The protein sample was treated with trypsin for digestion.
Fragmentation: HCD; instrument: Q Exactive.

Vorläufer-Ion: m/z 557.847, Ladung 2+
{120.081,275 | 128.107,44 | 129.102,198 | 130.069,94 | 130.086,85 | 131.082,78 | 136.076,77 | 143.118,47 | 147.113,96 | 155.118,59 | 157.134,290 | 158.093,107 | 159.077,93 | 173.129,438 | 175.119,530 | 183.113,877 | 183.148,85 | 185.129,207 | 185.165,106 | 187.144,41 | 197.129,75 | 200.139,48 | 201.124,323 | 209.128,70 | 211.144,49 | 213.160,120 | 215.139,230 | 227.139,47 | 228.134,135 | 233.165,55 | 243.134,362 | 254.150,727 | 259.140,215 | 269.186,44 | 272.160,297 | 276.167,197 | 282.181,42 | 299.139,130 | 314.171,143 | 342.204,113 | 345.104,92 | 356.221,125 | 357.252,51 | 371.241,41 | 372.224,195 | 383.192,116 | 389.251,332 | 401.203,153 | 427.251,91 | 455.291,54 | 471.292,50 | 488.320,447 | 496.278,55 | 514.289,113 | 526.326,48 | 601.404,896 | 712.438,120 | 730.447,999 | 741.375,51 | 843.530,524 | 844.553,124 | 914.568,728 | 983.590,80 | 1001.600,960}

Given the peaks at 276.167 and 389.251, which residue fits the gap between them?
Difference 113.084, in line with leucine or isoleucine (L/I) (residue mass 113.084).

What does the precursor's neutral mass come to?
Take the m/z, subtract 1.00728, multiply what remains by 2, and you get 1113.679 Da.

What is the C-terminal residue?
Arginine, written R.

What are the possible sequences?
ISALELVLTR, 0.99

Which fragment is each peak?
131.082: internal-SA-CO, 157.134: internal-AL-CO, 158.093: y1-NH3, 159.077: internal-SA, 173.129: a2, 175.119: y1, 183.113: b2-H2O, 185.129: internal-AL, 185.165: internal-LV-CO, 187.144: internal-LT-CO, 197.129: internal-LT-H2O, 201.124: b2, 213.160: internal-LV, 215.139: internal-LT, 243.134: internal-LE, 254.150: b3-H2O, 259.140: y2-NH3, 272.160: b3, 276.167: y2, 314.171: internal-ALE, 342.204: internal-ELV, 356.221: internal-LEL, 371.241: y3-H2O, 372.224: y3-NH3, 389.251: y3, 401.203: internal-SALE, 471.292: y4-NH3, 488.320: y4, 496.278: b5-H2O, 514.289: b5, 601.404: y5, 712.438: y6-H2O, 730.447: y6, 843.530: y7, 914.568: y8, 983.590: y9-H2O, 1001.600: y9

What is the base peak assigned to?
That peak, m/z 730.447, is y6: the last 6 residues (ELVLTR), charge 1+.